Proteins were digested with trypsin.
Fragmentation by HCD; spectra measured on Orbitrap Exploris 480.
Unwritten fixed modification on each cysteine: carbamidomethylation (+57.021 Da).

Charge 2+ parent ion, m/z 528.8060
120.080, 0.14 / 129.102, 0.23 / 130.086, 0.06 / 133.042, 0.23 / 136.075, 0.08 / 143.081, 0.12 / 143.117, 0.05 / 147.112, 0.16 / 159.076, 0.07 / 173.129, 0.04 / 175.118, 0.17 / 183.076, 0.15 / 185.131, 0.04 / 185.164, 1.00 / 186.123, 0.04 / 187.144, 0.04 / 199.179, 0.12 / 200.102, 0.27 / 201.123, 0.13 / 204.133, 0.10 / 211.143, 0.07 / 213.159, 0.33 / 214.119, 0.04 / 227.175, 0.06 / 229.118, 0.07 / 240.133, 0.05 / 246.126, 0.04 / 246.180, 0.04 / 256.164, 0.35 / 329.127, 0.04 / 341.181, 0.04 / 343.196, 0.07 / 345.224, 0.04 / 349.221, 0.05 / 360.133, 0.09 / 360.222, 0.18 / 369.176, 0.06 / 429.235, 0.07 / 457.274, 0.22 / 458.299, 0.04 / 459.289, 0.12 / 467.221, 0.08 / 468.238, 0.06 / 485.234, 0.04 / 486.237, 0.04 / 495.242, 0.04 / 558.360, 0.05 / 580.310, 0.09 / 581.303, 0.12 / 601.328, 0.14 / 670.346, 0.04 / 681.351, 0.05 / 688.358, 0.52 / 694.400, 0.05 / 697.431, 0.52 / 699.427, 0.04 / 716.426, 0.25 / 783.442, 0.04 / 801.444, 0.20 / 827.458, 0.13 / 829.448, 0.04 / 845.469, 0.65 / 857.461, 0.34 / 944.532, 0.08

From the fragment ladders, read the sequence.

From precursor m/z 528.8060 and charge 2+, the neutral mass comes to 1055.597 Da.

In the y series, reading runs from the C-terminus and begins at water plus a proton (19.018):
y1 147.112: +128.094 = K
y2 204.133: +57.021 = G
y? 360.222: +156.089 = possibly R, or G + V
y? 457.274: +97.052 = P
y? 601.328: +144.054 = possibly G + S
y? 688.358: +87.030 = S
y? 801.444: +113.086 = L/I
Gap from the last y ion to MH+: 255.16 = possibly R + V

b ladder as read from the N-terminus, with a proton (1.007) as the base:
b2 143.081: +142.074 = maybe A + A
b3 256.164: +113.083 = L/I

Partial sequence: [142.074]LLS[144.054]P[156.089]GK. I and L are not distinguished.

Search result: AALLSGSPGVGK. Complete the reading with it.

AA accounts for the 142.074 gap (calc. 142.074).
GS accounts for the 144.054 gap (calc. 144.053).
GV accounts for the 156.089 gap (calc. 156.090).
Whole peptide: calculated 1055.598 Da, measured 1055.597.

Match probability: 0.99
Fragment assignments:
688.358 y8
256.164 b3
129.102 y1-H2O
457.274 y5
801.444 y9
360.222 y4
147.112 y1
601.328 y7
143.081 b2
204.133 y2
343.196 y4-NH3
130.086 y1-NH3
214.119 int(GVG)
670.346 y8-H2O
341.181 int(SPGV)
186.123 y2-H2O